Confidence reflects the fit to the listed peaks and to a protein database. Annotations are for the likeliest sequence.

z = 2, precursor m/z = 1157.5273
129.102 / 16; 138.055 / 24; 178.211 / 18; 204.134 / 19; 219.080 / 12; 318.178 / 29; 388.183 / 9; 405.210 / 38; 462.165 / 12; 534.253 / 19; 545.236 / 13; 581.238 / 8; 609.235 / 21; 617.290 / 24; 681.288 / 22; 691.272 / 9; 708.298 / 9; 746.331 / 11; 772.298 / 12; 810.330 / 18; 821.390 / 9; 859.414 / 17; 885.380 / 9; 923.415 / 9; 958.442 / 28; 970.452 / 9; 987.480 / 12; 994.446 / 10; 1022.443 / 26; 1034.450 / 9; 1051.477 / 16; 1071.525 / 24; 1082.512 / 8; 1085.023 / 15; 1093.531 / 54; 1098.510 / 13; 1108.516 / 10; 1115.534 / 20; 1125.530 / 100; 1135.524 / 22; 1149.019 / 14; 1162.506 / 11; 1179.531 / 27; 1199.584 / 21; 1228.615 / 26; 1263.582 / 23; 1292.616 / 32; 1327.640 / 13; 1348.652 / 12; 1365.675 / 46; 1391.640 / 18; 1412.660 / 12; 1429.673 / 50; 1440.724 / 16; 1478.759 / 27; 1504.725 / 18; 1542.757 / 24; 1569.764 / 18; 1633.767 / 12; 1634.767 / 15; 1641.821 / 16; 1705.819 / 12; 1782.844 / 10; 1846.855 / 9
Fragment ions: y2 at 204.134, y3 at 318.178, y4 at 405.210, y5 at 534.253, y6 at 681.288, y7 at 810.330, y8 at 923.415, y9 at 1051.477, y10 at 1179.531, y11 at 1292.616, y12 at 1429.673, y13 at 1542.757, y14 at 1705.819, b2 at 219.080, b4 at 462.165, b5 at 609.235, b6 at 772.298, b7 at 885.380, b8 at 1022.443, b9 at 1135.524, b10 at 1263.582, b11 at 1391.640, b12 at 1504.725, b13 at 1633.767, y1-H2O at 129.102, y4-NH3 at 388.183, y6-CH4SO at 617.290, y7-CH4SO at 746.331, y8-CH4SO at 859.414, y9-CH4SO at 987.480, y9-NH3 at 1034.450, y10-CH4SO at 1115.534, y10-NH3 at 1162.506, y11-CH4SO at 1228.615, y12-CH4SO at 1365.675, y12-NH3 at 1412.660, y13-CH4SO at 1478.759, y14-CH4SO at 1641.821, b5-CH4SO at 545.236, b6-CH4SO at 708.298, b7-CH4SO at 821.390, b8-CH4SO at 958.442, b9-CH4SO at 1071.525, b10-CH4SO at 1199.584, b11-CH4SO at 1327.640, b12-CH4SO at 1440.724, b13-CH4SO at 1569.764, a5 at 581.238, a8 at 994.446, precursor-CH4SO(2+) at 1125.530, precursor-NH3(2+) at 1149.019, b13 isotope at 1634.767
Candidates, best first:
1) AM[Oxidation]ENFYLHLQQLEM[Oxidation]ESNGK [high]
Molecular formula: C99H152N26O34S2 | Theoretical neutral mass: 2313.0406 Da | Precursor error: -0.2 ppm | Order taken from the database: A1-M2, E3-N4, G18-K19

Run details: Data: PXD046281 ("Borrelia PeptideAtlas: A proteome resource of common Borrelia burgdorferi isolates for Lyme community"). The sample material stems from Borreliella burgdorferi. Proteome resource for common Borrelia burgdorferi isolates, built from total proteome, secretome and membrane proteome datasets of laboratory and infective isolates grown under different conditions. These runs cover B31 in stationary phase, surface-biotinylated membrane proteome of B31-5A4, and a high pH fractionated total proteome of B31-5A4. Sample details: run type: fraction series; strain: B31-5A4; extract: total proteome, high pH reversed-phase fractionation; fraction: fraction 5.